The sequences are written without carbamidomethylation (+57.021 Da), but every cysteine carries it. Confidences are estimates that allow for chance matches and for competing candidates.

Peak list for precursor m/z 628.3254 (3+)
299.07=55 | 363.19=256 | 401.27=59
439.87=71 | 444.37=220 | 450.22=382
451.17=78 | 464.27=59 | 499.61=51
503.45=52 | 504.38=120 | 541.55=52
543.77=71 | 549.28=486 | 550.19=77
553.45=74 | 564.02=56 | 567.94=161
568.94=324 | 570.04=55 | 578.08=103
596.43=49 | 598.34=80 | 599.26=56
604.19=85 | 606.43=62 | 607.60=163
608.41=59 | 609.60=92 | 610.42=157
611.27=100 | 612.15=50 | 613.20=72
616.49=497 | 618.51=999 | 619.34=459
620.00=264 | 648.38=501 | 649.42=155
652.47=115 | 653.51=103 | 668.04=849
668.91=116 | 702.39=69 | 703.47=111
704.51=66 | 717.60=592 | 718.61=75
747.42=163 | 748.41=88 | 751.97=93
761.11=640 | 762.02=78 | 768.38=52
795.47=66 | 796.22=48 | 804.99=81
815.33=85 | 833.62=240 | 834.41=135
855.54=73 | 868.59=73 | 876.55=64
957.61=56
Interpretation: AARPQQPEEEVVVSSTR
Chance of being right: 99%
Mods: none
Chemical formula: C78H131N25O29
Theoretical neutral mass: 1881.9545 Da
Mass error: -0.0 ppm
Explained intensity: 62%
Bonds covered: 9 of 16
Stretches of unproven order: A1-Q6, S15-R17
Matched peaks: 363.19 = y3, 439.87 = b8++, 450.22 = y4, 451.17 = y4 13C, 503.45 = y9++, 504.38 = b9++, 549.28 = y5, 550.19 = y5 13C, 567.94 = y10++, 568.94 = b10++, 616.49 = y11++, 618.51 = b11++, 648.38 = y6, 649.42 = y6 13C, 652.47 = b6, 668.04 = b12++, 717.60 = b13++, 747.42 = y7, 748.41 = y7 13C, 751.97 = b14-H2O++, 761.11 = b14++, 876.55 = y8

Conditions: The origin of the sample is Chlamydomonas reinhardtii. Sample details: run type: fraction series; strain: UTEX 2337 (cell wall-less); material: whole cells; extract: nuclear extract (CelLytic PN kit); method: size exclusion fractionation (BioSep-SEC-s4000), Orbitrap Fusion; fraction: 27. The peptides result from digestion with trypsin. The fragment scans are low resolution (about ±0.5 m/z).